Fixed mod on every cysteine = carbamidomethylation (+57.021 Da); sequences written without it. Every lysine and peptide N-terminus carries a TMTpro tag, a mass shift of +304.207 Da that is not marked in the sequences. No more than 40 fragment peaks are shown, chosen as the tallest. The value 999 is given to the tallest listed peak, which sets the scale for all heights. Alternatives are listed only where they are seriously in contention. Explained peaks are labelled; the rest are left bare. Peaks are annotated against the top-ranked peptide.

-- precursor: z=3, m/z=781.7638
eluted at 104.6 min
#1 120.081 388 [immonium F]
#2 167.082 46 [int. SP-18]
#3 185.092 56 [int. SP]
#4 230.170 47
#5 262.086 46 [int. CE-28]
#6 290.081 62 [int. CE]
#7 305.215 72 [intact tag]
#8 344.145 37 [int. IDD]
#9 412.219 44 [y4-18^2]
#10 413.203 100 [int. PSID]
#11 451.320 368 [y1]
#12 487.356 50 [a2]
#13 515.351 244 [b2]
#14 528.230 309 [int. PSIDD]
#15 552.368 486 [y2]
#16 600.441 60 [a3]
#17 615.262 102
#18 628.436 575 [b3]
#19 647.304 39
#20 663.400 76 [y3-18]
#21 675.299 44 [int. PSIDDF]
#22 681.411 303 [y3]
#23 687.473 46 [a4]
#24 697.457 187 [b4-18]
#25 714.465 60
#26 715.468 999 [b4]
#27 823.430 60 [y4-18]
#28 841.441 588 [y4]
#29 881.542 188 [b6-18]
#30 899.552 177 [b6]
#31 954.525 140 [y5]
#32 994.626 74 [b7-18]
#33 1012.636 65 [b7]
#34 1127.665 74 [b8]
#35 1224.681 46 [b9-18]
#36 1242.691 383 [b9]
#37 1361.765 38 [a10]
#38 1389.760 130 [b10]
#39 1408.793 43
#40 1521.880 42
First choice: PLLSPSIDDFLCETK [0.99]
Mods: only the fixed ones
Elemental formula: C93[13C]14H173N19[15N]4O32S
Calculated mass: 2342.2689 Da
Mass error: +0.3 ppm
Stretches of unproven order: P1-L2, P5-S6

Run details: Organism(s): Rattus norvegicus. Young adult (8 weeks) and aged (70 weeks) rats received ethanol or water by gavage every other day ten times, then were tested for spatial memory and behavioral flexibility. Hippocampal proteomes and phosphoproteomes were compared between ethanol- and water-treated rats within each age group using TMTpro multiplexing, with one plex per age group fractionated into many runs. The sample: material: hippocampus; time: young adult (8 weeks old at start); tmt mix: ethanol gavage and water gavage rats; fraction: 8. For digestion, trypsin was used. What were the spectra measured on? Q Exactive HF.